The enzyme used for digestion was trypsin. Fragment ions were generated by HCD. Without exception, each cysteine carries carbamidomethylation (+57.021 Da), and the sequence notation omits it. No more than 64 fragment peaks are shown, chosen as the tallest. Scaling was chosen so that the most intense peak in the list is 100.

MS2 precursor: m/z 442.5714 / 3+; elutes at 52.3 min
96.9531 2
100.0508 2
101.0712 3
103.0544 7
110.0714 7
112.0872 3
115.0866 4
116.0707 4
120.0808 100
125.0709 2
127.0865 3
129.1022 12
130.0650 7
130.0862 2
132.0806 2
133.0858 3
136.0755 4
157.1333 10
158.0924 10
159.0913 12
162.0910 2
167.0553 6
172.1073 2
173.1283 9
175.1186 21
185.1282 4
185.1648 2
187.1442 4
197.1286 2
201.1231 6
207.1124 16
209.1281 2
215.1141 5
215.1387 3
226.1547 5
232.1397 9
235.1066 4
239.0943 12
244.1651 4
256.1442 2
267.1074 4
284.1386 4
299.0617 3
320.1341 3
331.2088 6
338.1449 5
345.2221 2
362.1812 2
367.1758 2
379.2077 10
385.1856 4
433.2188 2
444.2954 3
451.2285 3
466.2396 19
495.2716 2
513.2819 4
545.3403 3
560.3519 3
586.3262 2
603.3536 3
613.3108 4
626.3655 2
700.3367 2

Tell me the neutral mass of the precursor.
1324.692 Da. Working: subtract the proton mass 1.00728 from the m/z, then multiply by 3.

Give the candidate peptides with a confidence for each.
KPWTLSFSFGR 0.99

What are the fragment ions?
- 112.09: immonium R-NH3
- 120.08: immonium F
- 158.09: y1-NH3+
- 159.09: immonium W
- 173.13: internal-LS-CO
- 175.12: y1+
- 187.14: internal-TL-CO
- 197.13: internal-TL-H2O
- 201.12: internal-LS
- 207.11: internal-SF-CO
- 209.13: b2-NH3+
- 215.11: y2-NH3+
- 215.14: internal-TL
- 226.15: b2+
- 232.14: y2+
- 235.11: internal-SF
- 256.14: internal-PW-CO
- 284.14: internal-PW
- 362.18: y3-NH3+
- 367.18: internal-PWT-H2O
- 379.21: y3+
- 385.19: internal-PWT
- 466.24: y4+
- 495.27: b4-H2O+
- 513.28: b4+
- 613.31: y5+
- 626.37: b5+
- 700.34: y6+

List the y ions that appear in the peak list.
y1, y2, y3, y4, y5 and y6.

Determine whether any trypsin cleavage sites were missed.
Missed cleavages: none.

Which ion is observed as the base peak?
m/z 120.0808 = immonium F; the immonium ion of phenylalanine.